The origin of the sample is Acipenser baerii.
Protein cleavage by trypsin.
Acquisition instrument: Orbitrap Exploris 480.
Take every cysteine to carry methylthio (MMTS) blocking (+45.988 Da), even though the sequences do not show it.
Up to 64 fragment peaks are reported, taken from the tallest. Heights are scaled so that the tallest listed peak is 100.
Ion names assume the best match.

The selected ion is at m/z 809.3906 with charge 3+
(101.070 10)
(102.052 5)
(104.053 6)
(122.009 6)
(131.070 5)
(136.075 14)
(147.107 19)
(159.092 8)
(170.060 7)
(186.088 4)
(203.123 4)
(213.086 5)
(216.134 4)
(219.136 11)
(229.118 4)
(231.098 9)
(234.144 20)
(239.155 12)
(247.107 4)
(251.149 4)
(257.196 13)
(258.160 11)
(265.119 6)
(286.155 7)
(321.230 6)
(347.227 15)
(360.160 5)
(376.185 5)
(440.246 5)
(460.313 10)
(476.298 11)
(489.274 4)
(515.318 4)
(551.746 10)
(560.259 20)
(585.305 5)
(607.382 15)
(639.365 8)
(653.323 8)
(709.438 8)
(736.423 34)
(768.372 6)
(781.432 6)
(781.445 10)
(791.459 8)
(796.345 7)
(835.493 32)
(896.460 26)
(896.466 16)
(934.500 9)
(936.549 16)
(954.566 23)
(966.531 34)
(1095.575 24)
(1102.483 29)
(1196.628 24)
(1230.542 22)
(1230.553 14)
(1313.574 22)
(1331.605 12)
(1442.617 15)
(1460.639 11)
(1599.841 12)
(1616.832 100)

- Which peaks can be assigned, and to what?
  101.070	imm Q
104.053	imm M
136.075	imm Y
186.088	int GQ
213.086	int TE-H2O
216.134	y2-H2O
229.118	int VE
231.098	int TE
234.144	y2
251.149	int LH
321.230	b3-H2O
347.227	y3
360.160	int EMV
376.185	int VEF
460.313	y4
476.298	b4
489.274	int VEFL
551.746	b10^2
607.382	y5
639.365	b5
736.423	y6
781.432	b7
796.345	b14^2
835.493	y7
896.460	b8
966.531	y8
1095.575	y9
1102.483	b10
1196.628	y10
1230.542	b11
1313.574	b12-H2O
1331.605	b12
1442.617	b13-H2O
1460.639	b13

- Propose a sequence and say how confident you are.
  KPLHYAADCGQTEMVEFLLSK [99%]

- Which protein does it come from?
  Myotrophin (EOD39_4661, A0A444UHF5, Acipenser ruthenus), residues 37 to 57 (not unique: other genes encoding it, 1).

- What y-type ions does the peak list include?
  y2, y3, y4, y5, y6, y7, y8, y9 and y10.

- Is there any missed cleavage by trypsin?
  No site was missed.

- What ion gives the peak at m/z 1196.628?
  Ion y10 is the peak at m/z 1196.628: the last 10 residues (TEMVEFLLSK), charge 1+.